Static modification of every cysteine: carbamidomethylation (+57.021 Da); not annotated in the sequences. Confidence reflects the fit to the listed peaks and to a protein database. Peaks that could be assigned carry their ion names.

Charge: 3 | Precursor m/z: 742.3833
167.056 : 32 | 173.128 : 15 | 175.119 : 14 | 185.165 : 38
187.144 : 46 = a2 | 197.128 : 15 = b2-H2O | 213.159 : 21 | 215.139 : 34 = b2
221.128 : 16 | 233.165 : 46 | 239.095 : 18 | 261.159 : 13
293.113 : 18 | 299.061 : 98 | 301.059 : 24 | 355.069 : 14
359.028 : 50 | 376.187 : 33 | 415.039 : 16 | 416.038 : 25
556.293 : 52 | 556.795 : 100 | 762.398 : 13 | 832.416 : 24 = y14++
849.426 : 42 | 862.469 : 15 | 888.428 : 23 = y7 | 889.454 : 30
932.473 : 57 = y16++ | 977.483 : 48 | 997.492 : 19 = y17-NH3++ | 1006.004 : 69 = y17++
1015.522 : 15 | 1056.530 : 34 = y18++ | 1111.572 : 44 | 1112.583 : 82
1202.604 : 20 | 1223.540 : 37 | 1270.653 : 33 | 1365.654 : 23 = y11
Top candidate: ITFSINALYGEKPEEKEEK
Reliability: fairly confident
Alternatives: -
Chemical formula: C100H157N23O34
Precursor error: +0.8 ppm
Explained intensity: 25%
Bond coverage: 6 of 18
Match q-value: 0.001
Species: Aquifex aeolicus
Observed mass: 2224.128 Da

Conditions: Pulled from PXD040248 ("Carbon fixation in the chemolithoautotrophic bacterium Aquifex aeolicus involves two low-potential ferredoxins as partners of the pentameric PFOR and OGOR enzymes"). Taxon: Aquifex aeolicus. Conditions of this sample: strain: VF5; material: cells; medium: SME mineral medium with thiosulfate under H2/CO2; time: late exponential phase; extract: total protein extract (5% SDS), S-Trap digestion. Digestion protease: trypsin. MS2 spectra: HCD, acquired on Q Exactive.